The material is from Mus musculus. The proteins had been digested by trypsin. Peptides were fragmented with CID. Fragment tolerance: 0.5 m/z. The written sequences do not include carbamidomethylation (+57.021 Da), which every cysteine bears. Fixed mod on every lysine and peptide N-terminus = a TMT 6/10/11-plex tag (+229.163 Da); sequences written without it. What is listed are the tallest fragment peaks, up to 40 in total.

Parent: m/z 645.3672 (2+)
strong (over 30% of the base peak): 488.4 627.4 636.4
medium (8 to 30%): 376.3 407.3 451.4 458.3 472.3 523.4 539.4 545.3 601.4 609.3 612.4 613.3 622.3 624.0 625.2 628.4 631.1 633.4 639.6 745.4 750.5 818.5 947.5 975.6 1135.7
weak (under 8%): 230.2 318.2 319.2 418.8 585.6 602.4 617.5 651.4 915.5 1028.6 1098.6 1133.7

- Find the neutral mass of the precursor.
  1288.720 Da, the result of (m/z minus 1.00728) times 2.

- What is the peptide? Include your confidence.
  IESGELGLSR
ID confidence: 0.99

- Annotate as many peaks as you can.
  y(5)+ 545.3, y(8)+ 818.5, y(9)+ 947.5, b(2)+ 472.3, b(5)+ 745.4, b(7)+ 915.5, b(8)+ 1028.6, b(9)-NH3+ 1098.6, precursor-H2O++ 636.4

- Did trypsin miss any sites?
  Count: 0.

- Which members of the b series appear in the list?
  b2, b5, b7 and b8.